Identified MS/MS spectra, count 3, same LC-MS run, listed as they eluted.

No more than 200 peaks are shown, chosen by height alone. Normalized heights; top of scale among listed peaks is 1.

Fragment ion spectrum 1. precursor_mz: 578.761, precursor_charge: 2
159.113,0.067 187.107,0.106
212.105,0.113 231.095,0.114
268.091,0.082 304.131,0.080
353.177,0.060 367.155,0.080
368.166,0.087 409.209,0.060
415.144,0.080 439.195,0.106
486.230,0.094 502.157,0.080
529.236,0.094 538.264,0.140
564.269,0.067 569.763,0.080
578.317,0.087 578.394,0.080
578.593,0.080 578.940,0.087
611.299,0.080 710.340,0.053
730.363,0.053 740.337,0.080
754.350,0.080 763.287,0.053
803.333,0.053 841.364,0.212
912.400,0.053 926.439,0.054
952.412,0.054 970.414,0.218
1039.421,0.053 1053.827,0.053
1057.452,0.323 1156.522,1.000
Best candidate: VSESDTVAHPD - near certain, 99%
PTMs: none
Formula: C47H73N13O21
Bonds covered: 8 of 10
Measured neutral mass: 1155.507 Da
Residues the ladder does not order: D5-T6, P10-D11
Annotated peaks:
1156.52 → prec
1057.45 → y10
970.41 → y9
841.36 → y8
538.26 → y5
231.10 → y2
187.11 → b2
439.20 → y4
529.24 → y10²⁺
368.17 → y3
569.76 → prec-H2O²⁺
754.35 → y7
159.11 → a2
926.44 → b9
952.41 → y9-H2O
1039.42 → y10-H2O

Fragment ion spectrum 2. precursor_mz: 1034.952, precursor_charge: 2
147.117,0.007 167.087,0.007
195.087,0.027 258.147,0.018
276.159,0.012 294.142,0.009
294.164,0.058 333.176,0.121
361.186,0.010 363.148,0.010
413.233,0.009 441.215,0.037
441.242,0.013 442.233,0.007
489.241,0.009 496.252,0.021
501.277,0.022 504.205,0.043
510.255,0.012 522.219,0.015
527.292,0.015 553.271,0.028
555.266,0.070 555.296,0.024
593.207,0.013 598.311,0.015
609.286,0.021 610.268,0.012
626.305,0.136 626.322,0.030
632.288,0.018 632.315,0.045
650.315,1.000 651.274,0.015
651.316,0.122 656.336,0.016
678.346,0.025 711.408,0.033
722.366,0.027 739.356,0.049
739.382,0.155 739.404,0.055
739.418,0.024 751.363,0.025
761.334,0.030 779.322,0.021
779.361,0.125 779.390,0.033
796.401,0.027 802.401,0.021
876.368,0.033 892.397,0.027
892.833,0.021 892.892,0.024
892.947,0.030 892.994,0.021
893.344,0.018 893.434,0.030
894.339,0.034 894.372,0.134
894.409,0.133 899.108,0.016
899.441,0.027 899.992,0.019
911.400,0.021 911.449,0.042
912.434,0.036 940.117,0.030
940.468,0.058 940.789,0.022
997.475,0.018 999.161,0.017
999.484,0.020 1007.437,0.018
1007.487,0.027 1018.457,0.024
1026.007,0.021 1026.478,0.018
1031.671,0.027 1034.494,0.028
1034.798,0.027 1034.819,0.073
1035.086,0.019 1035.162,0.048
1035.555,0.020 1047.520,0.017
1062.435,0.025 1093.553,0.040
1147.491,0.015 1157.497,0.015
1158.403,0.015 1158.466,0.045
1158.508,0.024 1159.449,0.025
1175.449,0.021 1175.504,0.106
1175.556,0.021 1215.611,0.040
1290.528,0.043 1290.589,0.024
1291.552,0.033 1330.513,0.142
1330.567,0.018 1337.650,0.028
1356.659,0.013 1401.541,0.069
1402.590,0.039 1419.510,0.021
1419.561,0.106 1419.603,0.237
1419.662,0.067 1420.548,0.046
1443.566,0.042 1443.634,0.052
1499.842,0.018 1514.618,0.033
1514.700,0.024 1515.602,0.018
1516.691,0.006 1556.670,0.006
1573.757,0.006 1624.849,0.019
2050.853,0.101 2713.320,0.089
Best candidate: GHVFNALGDC[Trioxidation]LDEPGYGEK - very likely, 90%
PTMs: trioxidation on C10
Formula: C88H129N23O33S
Bonds covered: 17 of 18
Measured neutral mass: 2067.889 Da
Residues the ladder does not order: G1-H2
Annotated peaks:
650.32 → y6
1419.60 → b13
739.38 → b7
1330.51 → y12
626.31 → b6
894.37 → y8
894.41 → b9-NH3
779.36 → y7
651.32 → y6+i
333.18 → y3
1175.50 → b11
555.27 → b5
1401.54 → b13-H2O
294.16 → b3
1158.47 → y10
632.32 → y6-H2O
1290.53 → b12
504.21 → PGYGE internal
1443.57 → y13
911.45 → b9
1402.59 → b13-NH3
441.22 → b4
1514.62 → y14
779.39 → b8-NH3
1291.55 → b12+i
876.37 → y8-H2O
761.33 → y7-H2O
893.43 → b9-H2O
553.27 → y5
722.37 → b7-NH3
195.09 → b2
796.40 → b8
1007.49 → y9
1062.44 → b10
1158.51 → b11-NH3
496.25 → y4
609.29 → b6-NH3
258.15 → y2-H2O
1026.48 → prec-NH3²⁺
1515.60 → y14+i
1157.50 → b11-H2O
598.31 → a6
276.16 → y2
361.19 → VFN internal
413.23 → a4
147.12 → y1
167.09 → a2
1516.69 → b14
1556.67 → b15-NH3

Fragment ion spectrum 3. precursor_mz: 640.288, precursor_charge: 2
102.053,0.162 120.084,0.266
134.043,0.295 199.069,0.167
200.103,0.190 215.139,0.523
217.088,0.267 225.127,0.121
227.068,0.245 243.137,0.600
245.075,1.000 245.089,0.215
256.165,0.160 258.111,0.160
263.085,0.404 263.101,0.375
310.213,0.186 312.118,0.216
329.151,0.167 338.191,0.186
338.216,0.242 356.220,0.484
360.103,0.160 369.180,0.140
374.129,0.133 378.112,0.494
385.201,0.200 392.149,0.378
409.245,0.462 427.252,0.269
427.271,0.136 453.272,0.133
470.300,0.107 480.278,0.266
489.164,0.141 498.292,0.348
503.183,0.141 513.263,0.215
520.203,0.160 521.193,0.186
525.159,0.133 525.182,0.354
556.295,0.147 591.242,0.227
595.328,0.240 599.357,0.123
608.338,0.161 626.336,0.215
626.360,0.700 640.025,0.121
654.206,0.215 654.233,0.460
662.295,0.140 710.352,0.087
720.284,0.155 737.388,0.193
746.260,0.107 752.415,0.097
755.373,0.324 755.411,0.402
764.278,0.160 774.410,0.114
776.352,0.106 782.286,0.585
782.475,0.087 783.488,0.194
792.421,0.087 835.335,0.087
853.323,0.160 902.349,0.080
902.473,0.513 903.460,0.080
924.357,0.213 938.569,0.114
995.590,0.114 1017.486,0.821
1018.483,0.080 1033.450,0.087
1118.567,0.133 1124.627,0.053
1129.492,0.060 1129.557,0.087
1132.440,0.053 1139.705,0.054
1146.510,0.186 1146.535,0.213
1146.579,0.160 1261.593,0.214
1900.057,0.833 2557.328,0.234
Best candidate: ELLAAQEFDED - near certain, 99%
PTMs: none
Formula: C55H82N12O23
Bonds covered: 9 of 10
Measured neutral mass: 1278.561 Da
Residues the ladder does not order: E1-L2
Annotated peaks:
245.08 → y2-H2O
1017.49 → b9
626.36 → b6
243.14 → b2
782.29 → y6
215.14 → a2
902.47 → b8
378.11 → y3
356.22 → b3
409.25 → b4-H2O
654.23 → y5
263.09 → y2
755.41 → b7
392.15 → EFD internal
263.10 → FD internal
525.18 → y4
498.29 → b5
134.04 → y1
427.25 → b4
120.08 → Imm-F
480.28 → b5-H2O
338.22 → b3-H2O
1146.54 → b10
924.36 → y8
737.39 → b7-H2O
200.10 → AQ internal
521.19 → EFDE internal
329.15 → AQE internal
102.05 → a1
608.34 → b6-H2O
520.20 → QEFD internal
764.28 → y6-H2O
256.17 → LAA internal
258.11 → QE internal
360.10 → y3-H2O
853.32 → y7
374.13 → EFD-H2O internal
225.13 → b2-H2O
470.30 → a5
835.34 → y7-H2O
1018.48 → b9+i
1129.49 → b10-NH3

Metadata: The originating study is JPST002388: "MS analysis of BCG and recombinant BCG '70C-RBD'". Sample conditions: organism: Mycobacterium bovis BCG; medium: Sauton medium; extract: SDS-PAGE gel band, in-gel trypsin digest. Digestion: trypsin. The instrument was TripleTOF 5600.